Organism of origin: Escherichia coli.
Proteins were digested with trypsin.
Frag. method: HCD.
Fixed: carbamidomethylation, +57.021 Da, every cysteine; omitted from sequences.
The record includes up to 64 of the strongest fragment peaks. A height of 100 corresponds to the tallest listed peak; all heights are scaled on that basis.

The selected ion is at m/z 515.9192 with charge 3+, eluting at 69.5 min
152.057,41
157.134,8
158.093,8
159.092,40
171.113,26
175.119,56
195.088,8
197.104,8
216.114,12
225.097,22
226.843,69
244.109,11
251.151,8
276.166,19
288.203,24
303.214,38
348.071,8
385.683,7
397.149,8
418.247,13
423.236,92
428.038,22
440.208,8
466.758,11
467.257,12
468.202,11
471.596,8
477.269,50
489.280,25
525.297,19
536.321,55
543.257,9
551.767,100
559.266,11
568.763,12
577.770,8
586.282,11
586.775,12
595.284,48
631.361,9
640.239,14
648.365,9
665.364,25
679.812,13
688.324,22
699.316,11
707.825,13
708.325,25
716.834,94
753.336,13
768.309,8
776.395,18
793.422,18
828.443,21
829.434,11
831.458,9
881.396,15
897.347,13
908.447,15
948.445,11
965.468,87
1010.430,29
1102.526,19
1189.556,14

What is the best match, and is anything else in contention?
- LGWSHGDQEIFTR | near certain

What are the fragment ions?
| m/z | ion |
|---|---|
| 158.09 | y(1)-17 |
| 159.09 | imm(W) |
| 171.11 | b(2) |
| 175.12 | y(1) |
| 195.09 | internal HG |
| 197.10 | internal SH-28 |
| 216.11 | internal GW-28 |
| 225.10 | internal SH |
| 244.11 | internal GW |
| 276.17 | y(2) |
| 397.15 | internal SHGD |
| 423.24 | y(3) |
| 468.20 | internal GWSH |
| 536.32 | y(4) |
| 543.26 | y(9)-17(2+) |
| 551.77 | y(9)(2+) |
| 586.28 | y(10)-18(2+) |
| 586.78 | y(10)-17(2+) |
| 595.28 | y(10)(2+) |
| 665.36 | y(5) |
| 679.81 | y(11)-17(2+) |
| 688.32 | y(11)(2+) |
| 707.83 | y(12)-18(2+) |
| 708.33 | y(12)-17(2+) |
| 716.83 | y(12)(2+) |
| 753.34 | b(7) |
| 776.40 | y(6)-17 |
| 793.42 | y(6) |
| 881.40 | b(8) |
| 908.45 | y(7) |
| 948.45 | y(8)-17 |
| 965.47 | y(8) |
| 1010.43 | b(9) |
| 1102.53 | y(9) |
| 1189.56 | y(10) |